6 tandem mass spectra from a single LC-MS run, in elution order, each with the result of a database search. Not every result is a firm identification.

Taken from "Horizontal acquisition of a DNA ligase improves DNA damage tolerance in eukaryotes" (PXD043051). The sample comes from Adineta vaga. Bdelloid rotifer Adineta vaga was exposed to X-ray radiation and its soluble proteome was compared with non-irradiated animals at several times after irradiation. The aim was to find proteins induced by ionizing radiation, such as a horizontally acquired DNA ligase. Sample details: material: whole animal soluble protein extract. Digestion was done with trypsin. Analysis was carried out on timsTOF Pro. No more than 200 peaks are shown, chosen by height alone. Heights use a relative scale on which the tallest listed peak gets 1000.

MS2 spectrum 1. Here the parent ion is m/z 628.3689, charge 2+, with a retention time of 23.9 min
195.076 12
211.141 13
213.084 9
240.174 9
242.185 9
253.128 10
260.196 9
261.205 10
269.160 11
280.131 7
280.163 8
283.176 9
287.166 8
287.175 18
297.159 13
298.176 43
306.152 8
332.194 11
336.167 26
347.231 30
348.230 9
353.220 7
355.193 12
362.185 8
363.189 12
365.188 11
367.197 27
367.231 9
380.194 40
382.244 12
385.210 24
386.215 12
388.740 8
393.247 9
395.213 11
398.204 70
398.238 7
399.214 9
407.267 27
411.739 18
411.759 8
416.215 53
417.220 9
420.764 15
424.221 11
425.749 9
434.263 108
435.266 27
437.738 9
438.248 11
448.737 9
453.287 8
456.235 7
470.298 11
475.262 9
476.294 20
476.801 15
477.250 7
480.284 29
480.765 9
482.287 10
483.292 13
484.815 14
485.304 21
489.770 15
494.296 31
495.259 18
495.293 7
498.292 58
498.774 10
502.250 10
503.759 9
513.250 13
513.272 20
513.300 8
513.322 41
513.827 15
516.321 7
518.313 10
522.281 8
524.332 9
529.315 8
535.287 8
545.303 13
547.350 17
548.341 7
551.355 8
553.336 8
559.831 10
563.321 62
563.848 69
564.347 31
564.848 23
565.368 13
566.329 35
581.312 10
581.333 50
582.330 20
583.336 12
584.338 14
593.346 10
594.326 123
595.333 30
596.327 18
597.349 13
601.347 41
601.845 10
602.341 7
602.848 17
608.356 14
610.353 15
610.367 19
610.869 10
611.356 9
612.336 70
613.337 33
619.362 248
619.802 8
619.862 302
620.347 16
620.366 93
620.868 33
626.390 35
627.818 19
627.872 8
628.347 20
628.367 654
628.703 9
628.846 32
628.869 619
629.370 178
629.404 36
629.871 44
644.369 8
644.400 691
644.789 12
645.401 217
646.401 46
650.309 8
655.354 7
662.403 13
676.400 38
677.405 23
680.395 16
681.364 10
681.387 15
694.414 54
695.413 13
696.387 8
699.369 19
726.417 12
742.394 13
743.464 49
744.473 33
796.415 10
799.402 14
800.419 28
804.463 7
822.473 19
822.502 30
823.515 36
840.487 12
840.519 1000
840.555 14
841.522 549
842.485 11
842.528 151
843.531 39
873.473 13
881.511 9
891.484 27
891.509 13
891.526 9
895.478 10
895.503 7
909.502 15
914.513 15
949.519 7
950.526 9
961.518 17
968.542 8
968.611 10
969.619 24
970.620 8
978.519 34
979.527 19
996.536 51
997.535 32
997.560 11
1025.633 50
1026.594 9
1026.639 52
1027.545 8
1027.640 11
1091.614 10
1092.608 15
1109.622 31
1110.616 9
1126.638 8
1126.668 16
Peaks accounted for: none
Interpretation: unassigned
Observed mass: 1254.723 Da

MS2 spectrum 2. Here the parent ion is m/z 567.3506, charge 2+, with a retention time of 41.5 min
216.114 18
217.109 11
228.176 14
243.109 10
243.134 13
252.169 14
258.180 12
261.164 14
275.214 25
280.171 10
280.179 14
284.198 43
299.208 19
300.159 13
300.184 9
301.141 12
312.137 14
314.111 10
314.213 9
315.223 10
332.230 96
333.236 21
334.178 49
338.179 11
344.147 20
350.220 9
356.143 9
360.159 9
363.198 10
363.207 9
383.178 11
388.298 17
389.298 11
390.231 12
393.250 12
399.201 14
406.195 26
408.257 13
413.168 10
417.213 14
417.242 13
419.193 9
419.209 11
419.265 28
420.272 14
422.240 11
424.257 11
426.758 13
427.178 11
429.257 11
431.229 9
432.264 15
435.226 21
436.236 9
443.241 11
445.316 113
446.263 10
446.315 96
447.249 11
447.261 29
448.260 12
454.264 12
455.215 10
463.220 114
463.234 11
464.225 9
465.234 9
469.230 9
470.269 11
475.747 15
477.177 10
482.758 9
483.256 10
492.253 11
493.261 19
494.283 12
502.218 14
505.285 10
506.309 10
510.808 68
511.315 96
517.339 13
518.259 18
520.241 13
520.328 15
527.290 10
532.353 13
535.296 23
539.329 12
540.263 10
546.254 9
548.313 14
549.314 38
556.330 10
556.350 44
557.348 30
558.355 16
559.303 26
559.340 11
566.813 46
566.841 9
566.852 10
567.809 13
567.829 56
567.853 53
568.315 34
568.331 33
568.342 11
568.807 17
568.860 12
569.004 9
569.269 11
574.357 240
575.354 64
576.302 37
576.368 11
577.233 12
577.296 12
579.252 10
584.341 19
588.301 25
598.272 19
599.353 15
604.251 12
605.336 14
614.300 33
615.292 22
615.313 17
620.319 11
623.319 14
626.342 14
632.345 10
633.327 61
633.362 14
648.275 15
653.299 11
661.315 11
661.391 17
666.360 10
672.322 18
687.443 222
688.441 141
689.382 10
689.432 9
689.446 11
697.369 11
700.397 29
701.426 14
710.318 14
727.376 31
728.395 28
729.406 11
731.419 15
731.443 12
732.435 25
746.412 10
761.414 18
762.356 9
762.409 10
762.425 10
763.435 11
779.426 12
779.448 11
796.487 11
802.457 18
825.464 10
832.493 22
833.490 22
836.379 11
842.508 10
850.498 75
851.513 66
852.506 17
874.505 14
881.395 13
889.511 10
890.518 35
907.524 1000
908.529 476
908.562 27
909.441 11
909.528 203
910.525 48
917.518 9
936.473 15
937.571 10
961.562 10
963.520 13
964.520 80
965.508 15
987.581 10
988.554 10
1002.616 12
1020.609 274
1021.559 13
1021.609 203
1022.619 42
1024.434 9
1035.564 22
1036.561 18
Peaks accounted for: 332.230 y3; 445.316 y4; 574.357 y5; 687.443 y6; 850.498 y7; 907.524 y8; 454.264 y8²⁺; 1020.609 y9; 510.808 y9²⁺; 284.198 b3; 447.261 b4; 689.382 b6; 987.581 b9; 258.180 y2-NH3; 556.350 y5-H2O; 832.493 y7-H2O; 417.242 y7-NH3²⁺; 889.511 y8-H2O; 429.257 b4-H2O; 419.265 a4; 661.391 a6; 243.134 internal IE; 299.208 internal LGK; 334.178 internal LGY; 406.195 internal YIE; 463.220 internal GYIE; 333.236 y3 M+1; 420.272 a4 M+1; 464.225 internal GYIE M+1; 557.348 y5-H2O M+1; 558.355 y5-H2O M+2; 688.441 y6 M+1; 689.446 y6 M+2; 833.490 y7-H2O M+1; 908.529 y8 M+1; 909.528 y8 M+2; 910.525 y8 M+3; 1021.609 y9 M+1; 1022.619 y9 M+2
Interpretation: ILGYIELGKK
Est. probability: 75%
Competing matches: something else [25%]
Observed mass: 1132.687 Da

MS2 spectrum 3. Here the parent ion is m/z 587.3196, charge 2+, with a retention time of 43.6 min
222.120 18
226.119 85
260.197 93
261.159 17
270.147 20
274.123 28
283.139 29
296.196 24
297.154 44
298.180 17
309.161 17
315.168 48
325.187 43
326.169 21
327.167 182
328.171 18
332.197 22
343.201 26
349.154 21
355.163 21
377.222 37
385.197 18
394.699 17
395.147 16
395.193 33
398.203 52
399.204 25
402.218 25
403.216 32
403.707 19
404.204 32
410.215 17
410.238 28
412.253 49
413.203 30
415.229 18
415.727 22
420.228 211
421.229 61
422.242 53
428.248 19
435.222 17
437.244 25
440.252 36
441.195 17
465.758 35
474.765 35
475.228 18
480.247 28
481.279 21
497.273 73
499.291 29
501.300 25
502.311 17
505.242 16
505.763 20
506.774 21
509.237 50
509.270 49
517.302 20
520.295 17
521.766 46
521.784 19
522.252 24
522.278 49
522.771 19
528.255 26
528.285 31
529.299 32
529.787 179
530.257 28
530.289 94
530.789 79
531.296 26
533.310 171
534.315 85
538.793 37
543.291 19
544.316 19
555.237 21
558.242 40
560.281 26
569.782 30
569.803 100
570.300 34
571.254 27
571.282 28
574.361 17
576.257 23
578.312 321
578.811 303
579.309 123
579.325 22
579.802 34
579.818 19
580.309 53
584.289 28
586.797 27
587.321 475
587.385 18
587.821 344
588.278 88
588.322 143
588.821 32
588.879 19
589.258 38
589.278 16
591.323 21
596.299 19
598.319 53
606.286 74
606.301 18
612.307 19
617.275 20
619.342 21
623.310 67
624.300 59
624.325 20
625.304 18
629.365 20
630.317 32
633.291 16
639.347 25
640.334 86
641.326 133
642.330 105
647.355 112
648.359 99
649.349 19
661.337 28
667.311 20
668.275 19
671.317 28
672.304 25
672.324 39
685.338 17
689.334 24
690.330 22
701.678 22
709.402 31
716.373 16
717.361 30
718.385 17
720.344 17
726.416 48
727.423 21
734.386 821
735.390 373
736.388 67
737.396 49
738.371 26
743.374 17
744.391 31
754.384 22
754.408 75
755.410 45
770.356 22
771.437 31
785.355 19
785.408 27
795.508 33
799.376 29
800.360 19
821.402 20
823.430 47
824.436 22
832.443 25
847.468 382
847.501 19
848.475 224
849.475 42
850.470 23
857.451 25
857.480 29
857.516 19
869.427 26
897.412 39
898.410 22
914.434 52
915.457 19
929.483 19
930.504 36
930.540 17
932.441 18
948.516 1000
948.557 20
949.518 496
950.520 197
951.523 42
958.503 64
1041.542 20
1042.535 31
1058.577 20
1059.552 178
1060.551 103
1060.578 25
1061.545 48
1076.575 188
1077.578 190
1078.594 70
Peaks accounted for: 260.197 y2; 420.228 y3; 533.310 y4; 647.355 y5; 734.386 y6; 847.468 y7; 948.516 y8; 474.765 y8²⁺; 1076.575 y9; 538.793 y9²⁺; 226.119 b2; 327.167 b3; 440.252 b4; 641.326 b6; 754.408 b7; 914.434 b8; 402.218 y3-H2O; 716.373 y6-H2O; 717.361 y6-NH3; 415.229 y7-H2O²⁺; 415.727 y7-NH3²⁺; 930.504 y8-H2O; 465.758 y8-H2O²⁺; 1058.577 y9-H2O; 1059.552 y9-NH3; 529.787 y9-H2O²⁺; 422.242 b4-H2O; 509.270 b5-H2O; 623.310 b6-H2O; 624.300 b6-NH3; 897.412 b8-NH3; 412.253 a4; 726.416 a7; 578.312 precursor-H2O²⁺; 587.321 precursor²⁺; 274.123 internal LC[+57.0215]; 297.154 internal LSN-H2O; 315.168 internal LSN; 428.248 internal LSNL; 328.171 b3 M+1; 421.229 y3 M+1; 530.289 y9-H2O²⁺ M+1; 530.789 y9-H2O²⁺ M+2; 531.296 y9-H2O²⁺ M+3; 534.315 y4 M+1; 578.811 precursor-H2O²⁺ M+1; 579.309 precursor-H2O²⁺ M+2; 587.821 precursor²⁺ M+1; 588.322 precursor²⁺ M+2; 588.821 precursor²⁺ M+3; 625.304 b6-NH3 M+1; 642.330 b6 M+1; 727.423 a7 M+1; 735.390 y6 M+1; 736.388 y6 M+2; 737.396 y6 M+3; 755.410 b7 M+1; 848.475 y7 M+1; 849.475 y7 M+2; 898.410 b8-NH3 M+1; 949.518 y8 M+1; 950.520 y8 M+2; 951.523 y8 M+3; 1060.551 y9-NH3 M+1; 1061.545 y9-NH3 M+2; 1077.578 y9 M+1
Interpretation: PQTLSNLC[+57.0215]LK
Est. probability: 99%
Competing matches: none
Share of listed intensity explained: 70%
Observed mass: 1172.625 Da

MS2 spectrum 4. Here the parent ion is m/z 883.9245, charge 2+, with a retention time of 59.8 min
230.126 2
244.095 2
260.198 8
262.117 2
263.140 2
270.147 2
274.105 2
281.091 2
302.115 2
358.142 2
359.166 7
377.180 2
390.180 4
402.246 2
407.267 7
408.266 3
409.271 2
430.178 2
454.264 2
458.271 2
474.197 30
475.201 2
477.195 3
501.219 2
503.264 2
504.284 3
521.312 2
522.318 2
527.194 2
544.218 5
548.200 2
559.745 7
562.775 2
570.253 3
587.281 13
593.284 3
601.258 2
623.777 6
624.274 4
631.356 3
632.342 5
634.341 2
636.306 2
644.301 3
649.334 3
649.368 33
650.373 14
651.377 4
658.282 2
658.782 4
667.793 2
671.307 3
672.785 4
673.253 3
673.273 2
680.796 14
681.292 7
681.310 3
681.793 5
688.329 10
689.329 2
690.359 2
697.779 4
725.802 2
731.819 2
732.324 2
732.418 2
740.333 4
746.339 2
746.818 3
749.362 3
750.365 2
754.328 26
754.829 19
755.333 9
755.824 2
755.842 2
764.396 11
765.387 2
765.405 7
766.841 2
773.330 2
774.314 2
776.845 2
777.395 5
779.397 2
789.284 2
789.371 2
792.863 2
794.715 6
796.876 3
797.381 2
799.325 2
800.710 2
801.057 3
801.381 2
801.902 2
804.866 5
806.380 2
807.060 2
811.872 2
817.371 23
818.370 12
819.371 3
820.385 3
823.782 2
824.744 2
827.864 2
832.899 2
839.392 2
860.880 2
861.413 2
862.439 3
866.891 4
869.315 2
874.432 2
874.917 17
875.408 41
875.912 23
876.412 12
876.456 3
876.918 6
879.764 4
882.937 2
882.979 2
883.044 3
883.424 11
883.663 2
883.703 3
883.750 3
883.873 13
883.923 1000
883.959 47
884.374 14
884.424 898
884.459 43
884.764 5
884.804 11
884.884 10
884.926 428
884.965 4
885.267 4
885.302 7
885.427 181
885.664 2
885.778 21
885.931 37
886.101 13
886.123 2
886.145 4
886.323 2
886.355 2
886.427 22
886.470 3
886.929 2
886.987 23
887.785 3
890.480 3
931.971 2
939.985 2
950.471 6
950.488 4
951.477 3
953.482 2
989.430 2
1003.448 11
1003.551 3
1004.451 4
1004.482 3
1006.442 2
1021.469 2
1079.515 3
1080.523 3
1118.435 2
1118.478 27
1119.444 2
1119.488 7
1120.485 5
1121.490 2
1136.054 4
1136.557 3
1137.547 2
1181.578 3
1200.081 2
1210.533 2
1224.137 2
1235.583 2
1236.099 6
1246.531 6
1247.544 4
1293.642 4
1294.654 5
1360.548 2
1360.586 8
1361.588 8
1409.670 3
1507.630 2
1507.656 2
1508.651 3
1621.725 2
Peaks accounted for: none
Interpretation: no confident match
Observed mass: 1765.834 Da

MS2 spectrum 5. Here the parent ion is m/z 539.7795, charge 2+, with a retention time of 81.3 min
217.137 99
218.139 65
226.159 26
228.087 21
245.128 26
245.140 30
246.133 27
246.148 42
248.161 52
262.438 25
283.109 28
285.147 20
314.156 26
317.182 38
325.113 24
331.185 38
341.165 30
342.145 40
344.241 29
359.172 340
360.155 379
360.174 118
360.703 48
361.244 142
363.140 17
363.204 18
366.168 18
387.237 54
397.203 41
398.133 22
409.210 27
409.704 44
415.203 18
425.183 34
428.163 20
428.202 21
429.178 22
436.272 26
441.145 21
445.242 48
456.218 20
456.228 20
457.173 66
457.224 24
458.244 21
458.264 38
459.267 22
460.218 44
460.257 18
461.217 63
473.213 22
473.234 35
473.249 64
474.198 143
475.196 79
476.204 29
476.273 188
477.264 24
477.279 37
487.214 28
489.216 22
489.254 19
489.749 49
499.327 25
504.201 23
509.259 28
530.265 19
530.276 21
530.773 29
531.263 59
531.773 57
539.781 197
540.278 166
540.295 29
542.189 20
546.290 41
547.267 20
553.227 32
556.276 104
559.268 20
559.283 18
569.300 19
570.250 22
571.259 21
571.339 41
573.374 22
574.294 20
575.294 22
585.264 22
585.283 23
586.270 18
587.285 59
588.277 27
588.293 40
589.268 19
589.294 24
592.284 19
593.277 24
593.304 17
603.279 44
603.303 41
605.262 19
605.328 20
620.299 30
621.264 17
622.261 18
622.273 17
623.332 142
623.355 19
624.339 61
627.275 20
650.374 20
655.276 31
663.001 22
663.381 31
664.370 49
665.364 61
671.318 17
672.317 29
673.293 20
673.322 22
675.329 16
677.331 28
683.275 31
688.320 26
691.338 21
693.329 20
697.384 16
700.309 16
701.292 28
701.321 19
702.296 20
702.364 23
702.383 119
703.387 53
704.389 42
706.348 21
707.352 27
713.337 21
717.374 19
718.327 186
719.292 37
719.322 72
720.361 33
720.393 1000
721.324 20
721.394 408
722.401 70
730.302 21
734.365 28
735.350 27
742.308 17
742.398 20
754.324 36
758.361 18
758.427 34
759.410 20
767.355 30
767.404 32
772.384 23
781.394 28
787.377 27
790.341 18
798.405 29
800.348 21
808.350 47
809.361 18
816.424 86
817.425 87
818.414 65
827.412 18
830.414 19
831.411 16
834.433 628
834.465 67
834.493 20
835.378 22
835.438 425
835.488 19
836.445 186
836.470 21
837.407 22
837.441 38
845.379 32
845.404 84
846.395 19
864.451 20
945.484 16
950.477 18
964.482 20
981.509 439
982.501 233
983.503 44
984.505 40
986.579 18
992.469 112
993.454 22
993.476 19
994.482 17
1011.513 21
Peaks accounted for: 248.161 y2; 361.244 y3; 476.273 y4; 623.332 y5; 720.393 y6; 360.703 y6²⁺; 834.433 y7; 981.509 y8; 245.128 b2; 359.172 b3; 456.228 b4; 603.303 b5; 718.327 b6; 458.264 y4-H2O; 605.328 y5-H2O; 702.383 y6-H2O; 816.424 y7-H2O; 817.425 y7-NH3; 409.210 y7-NH3²⁺; 964.482 y8-NH3; 341.165 b3-H2O; 342.145 b3-NH3; 585.283 b5-H2O; 700.309 b6-H2O; 701.292 b6-NH3; 217.137 a2; 575.294 a5; 530.773 precursor-H2O²⁺; 531.263 precursor-NH3²⁺; 539.781 precursor²⁺; 360.155 internal PFD; 474.198 internal NPFD; 360.174 b3 M+1; 459.267 y4-H2O M+1; 477.279 y4 M+1; 540.278 precursor²⁺ M+1; 624.339 y5 M+1; 702.296 b6-NH3 M+1; 703.387 y6-H2O M+1; 704.389 y6-H2O M+2; 721.394 y6 M+1; 722.401 y6 M+2
Interpretation: PFNPFDLTK
Est. probability: 99%
Competing matches: none
Share of listed intensity explained: 51%
Observed mass: 1077.544 Da

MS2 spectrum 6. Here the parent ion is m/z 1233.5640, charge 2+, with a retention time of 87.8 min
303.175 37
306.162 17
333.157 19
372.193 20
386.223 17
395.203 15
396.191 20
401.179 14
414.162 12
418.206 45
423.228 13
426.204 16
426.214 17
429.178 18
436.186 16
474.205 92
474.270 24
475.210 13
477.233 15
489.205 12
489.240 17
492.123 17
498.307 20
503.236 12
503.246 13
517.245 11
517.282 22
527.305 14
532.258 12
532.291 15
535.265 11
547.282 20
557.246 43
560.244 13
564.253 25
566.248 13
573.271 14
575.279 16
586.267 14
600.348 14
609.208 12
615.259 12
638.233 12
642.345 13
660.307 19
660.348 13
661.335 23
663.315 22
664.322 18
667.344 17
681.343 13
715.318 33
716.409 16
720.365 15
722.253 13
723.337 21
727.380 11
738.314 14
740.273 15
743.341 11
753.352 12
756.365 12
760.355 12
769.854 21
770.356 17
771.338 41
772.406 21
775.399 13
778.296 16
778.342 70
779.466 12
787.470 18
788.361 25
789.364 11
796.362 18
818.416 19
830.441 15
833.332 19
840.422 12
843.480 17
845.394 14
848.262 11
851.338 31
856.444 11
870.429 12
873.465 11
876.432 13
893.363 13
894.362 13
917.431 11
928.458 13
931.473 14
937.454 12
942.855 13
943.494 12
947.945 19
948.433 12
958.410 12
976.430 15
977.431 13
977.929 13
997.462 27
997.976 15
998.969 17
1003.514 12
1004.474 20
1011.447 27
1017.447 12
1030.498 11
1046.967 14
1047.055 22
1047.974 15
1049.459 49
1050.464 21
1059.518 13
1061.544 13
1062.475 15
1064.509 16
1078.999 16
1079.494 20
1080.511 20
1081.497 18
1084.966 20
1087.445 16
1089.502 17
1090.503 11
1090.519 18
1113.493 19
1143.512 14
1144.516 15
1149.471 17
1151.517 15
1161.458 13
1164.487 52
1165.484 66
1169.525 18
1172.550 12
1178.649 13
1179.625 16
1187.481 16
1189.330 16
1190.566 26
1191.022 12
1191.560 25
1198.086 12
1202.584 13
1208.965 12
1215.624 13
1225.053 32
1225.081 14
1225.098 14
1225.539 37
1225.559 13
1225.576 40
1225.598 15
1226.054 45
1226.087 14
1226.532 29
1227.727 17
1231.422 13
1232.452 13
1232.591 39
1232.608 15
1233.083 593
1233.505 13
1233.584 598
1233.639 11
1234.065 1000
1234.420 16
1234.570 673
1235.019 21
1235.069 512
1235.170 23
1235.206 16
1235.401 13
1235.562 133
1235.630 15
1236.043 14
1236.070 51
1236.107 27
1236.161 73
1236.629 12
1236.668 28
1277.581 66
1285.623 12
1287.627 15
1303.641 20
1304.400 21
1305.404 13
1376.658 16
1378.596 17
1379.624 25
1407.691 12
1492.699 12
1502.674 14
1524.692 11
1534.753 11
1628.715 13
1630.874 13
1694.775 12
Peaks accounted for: 306.162 y2; 564.253 y4; 663.315 y5; 778.342 y6; 893.363 y7; 474.205 b3; 573.271 b4; 1143.512 y20-NH3²⁺; 1225.053 precursor-NH3²⁺; 475.210 b3 M+1; 664.322 y5 M+1; 894.362 y7 M+1
Interpretation: YFYVAQ[+0.9840]GMLTIDGIDDVEEMR
Est. probability: 35%
Competing matches: YFYVAQGMLTIDGIDDVEEMR as its M+1 isotope [10%]; something else [55%]
Observed mass: 2465.113 Da